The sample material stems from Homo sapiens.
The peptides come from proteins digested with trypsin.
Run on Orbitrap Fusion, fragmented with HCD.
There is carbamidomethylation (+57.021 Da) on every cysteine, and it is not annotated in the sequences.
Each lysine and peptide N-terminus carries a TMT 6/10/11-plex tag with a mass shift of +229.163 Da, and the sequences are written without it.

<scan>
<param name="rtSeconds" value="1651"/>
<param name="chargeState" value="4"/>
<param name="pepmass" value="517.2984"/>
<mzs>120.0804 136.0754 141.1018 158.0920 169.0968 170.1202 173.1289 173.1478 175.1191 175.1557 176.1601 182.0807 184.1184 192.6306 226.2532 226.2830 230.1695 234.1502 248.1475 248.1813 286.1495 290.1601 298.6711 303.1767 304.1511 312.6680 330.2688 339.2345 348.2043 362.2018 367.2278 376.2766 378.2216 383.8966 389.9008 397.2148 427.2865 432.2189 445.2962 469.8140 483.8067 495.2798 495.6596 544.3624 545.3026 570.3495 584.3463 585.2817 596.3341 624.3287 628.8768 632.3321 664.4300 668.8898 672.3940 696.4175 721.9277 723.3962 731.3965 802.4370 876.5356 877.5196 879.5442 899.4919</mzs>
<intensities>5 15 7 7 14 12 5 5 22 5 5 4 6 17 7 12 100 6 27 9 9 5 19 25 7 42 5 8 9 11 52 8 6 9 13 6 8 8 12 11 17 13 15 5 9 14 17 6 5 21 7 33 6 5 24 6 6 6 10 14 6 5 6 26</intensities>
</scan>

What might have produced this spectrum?
HQEVSKPAVSLEQR (0.99)

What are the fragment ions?
175.1191 y1; 303.1767 y2; 432.2189 y3; 545.3026 y4; 632.3321 y5; 731.3965 y6; 802.4370 y7; 899.4919 y8; 628.8768 y9^2; 672.3940 y10^2; 721.9277 y11^2; 367.2278 b1; 184.1184 b1^2; 248.1475 b2^2; 624.3287 b3; 312.6680 b3^2; 723.3962 b4; 362.2018 b4^2; 584.3463 b6^2; 389.9008 b6^3; 158.0920 y1-NH3; 286.1495 y2-NH3; 304.1511 b3-NH3^2; 339.2345 a1; 596.3341 a3; 141.1018 int PA-CO; 169.0968 int PA; 427.2865 int SK-H2O; 445.2962 int SK; 544.3624 int VSK; 230.1695 tag ion

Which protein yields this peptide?
Caprin-2 (CAPRIN2, Q6IMN6), residues 429 to 442.